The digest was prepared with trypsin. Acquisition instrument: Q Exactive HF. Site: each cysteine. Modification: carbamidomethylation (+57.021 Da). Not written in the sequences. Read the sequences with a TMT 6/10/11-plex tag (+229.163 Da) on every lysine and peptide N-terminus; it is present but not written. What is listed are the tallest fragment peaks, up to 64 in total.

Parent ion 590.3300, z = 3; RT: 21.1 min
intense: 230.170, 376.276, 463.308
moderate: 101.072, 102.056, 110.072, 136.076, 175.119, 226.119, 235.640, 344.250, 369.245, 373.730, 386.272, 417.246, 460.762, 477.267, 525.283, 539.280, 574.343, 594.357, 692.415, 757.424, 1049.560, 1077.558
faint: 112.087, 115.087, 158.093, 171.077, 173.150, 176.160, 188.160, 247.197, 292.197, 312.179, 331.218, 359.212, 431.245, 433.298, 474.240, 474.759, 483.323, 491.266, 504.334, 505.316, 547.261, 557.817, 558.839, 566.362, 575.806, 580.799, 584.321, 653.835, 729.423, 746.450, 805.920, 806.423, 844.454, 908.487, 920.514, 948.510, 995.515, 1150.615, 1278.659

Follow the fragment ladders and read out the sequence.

Given a precursor m/z of 590.3300 and a charge of 3+, the neutral mass equals 1767.968 Da.

From the C-terminus, the y series, with water plus one proton (19.018) as its origin:
y1 376.276: +357.258 = K(+229.16)
y2 463.308: +87.032 = S
y4 692.415: +229.107 = maybe Q + T; order not shown
y6 908.487: +216.072 = maybe D + T, or E + S; order not shown
y7 995.515: +87.028 = S
Step from the last y ion to MH+: 773.46 = residues left unassigned

b series, N-terminal residue first, counted from a proton (1.007):
b1 386.272: +385.265 = R with the terminal +229.16
b2 483.323: +97.051 = P
b? 948.510: +465.187 = residues left unassigned
b? 1077.558: +129.048 = E

b 483.323 plus y 995.515 differs from the neutral mass plus two protons by 291.14 = residues left unassigned
b 948.510 plus y 908.487 differs from the neutral mass plus two protons by 87.01 = S

These steps get as far as RP[gap 291.14]SSE[gap 229.107]SK, leaving the gaps open.

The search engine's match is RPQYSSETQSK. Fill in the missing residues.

Gap 291.14 -> QY (291.122)
Gap 229.107 -> TQ (229.106)
The whole peptide comes to 1767.952 Da, against 1767.968 measured.

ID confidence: highly likely, 90%
Labelled peaks: 101.072 imm Q, 102.056 imm E, 112.087 imm R-NH3, 136.076 imm Y, 230.170 tag ion, 376.276 y1, 386.272 b1, 431.245 b5++, 463.308 y2, 474.759 b6++, 483.323 b2, 539.280 b7++, 574.343 y3-NH3, 580.799 b8-H2O++, 584.321 precursor-H2O+++, 594.357 b3-NH3, 653.835 b9++, 692.415 y4, 757.424 b4-NH3, 844.454 b5-NH3, 908.487 y6, 920.514 a6, 948.510 b6, 995.515 y7, 1049.560 a7, 1077.558 b7